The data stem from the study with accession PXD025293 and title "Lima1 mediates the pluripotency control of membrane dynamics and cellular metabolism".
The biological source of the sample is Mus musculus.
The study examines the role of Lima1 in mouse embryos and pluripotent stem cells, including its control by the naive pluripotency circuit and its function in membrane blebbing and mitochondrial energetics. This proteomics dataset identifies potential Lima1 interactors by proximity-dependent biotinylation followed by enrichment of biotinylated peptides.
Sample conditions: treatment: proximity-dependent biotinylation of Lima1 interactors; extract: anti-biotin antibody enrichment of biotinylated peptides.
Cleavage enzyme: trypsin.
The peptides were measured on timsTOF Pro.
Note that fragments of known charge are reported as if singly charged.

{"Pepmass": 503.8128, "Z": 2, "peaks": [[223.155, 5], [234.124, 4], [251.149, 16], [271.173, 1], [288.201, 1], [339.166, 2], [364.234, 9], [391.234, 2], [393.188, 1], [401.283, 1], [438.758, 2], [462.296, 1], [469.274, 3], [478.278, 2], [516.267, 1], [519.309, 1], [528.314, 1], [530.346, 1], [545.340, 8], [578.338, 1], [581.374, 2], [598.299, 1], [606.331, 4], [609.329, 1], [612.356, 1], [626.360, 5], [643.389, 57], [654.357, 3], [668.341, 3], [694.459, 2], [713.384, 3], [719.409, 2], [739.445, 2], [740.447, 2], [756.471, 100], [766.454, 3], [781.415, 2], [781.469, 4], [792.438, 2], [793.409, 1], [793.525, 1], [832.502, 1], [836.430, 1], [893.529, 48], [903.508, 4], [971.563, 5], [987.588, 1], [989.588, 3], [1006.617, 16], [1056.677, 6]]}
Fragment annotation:
- 223.155: a(2)
- 251.149: b(2)
- 271.173: y(2)-NH3
- 288.201: y(2)
- 364.234: b(3)
- 401.283: y(3)
- 438.758: y(7)-NH3^2
- 469.274: internal-LNQL
- 478.278: b(4)
- 578.338: a(5)
- 606.331: b(5)
- 626.360: y(5)-NH3
- 643.389: y(5)
- 719.409: b(6)
- 739.445: y(6)-NH3
- 756.471: y(6)
- 832.502: b(7)
- 893.529: y(7)
- 1006.617: p
Sequence: LHLNQLIR [confident]
Modifications: none; Calculated monoisotopic mass: 1005.6083 Da; Precursor error: +2.7 ppm; Intensity explained: 79%; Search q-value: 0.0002; From protein: DNA replication licensing factor MCM2 (Mcm2, P97310); Position in protein: 300-307; Peptide ends: one end was not made by the enzyme